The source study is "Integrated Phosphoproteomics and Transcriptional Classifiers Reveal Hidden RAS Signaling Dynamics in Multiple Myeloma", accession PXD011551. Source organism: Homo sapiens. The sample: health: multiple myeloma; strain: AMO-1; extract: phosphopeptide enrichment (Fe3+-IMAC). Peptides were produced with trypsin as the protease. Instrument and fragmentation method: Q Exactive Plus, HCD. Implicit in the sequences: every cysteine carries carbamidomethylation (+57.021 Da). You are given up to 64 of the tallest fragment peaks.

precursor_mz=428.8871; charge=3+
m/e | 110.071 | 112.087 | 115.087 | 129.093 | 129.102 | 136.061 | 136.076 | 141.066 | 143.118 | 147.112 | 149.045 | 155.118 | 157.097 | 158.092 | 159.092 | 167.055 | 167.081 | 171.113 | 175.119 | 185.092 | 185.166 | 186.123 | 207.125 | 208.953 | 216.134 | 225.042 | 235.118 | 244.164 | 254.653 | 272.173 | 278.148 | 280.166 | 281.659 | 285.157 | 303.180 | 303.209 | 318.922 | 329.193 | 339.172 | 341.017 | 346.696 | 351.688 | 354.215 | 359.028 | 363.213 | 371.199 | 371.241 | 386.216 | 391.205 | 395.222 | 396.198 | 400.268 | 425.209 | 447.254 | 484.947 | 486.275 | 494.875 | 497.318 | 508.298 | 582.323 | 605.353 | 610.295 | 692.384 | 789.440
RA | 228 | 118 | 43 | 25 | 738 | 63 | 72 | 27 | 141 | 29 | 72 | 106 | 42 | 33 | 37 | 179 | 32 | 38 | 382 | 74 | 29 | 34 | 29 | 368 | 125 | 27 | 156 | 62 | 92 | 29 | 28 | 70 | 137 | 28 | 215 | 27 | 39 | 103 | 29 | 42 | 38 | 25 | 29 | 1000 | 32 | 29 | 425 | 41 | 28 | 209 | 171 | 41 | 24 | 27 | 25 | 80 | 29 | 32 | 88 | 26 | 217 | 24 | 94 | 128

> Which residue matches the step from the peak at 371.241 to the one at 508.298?
The gap amounts to 137.057; the matching residue is histidine (H) at residue mass 137.059.

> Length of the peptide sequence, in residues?
11 residues long.

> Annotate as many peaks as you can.
110.071 [immonium H]; 112.087 [immonium R-NH3]; 158.092 [y(1)-NH3]; 175.119 [y(1)]; 186.123 [y(3)++]; 216.134 [b(2)]; 254.653 [y(4)++]; 285.157 [b(3)-H3PO4]; 303.180 [y(5)++]; 346.696 [y(6)++]; 354.215 [y(3)-NH3]; 371.241 [y(3)]; 386.216 [y(7)-H2O++]; 395.222 [y(7)++]; 486.275 [y(9)-H3PO4++]; 508.298 [y(4)]; 582.323 [b(6)-H3PO4]; 605.353 [y(5)]; 692.384 [y(6)]; 789.440 [y(7)]

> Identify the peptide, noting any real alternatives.
  SKS(ph)LPSPHPVR (99%)

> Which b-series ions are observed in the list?
b2.

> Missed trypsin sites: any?
After K2; 1 in total.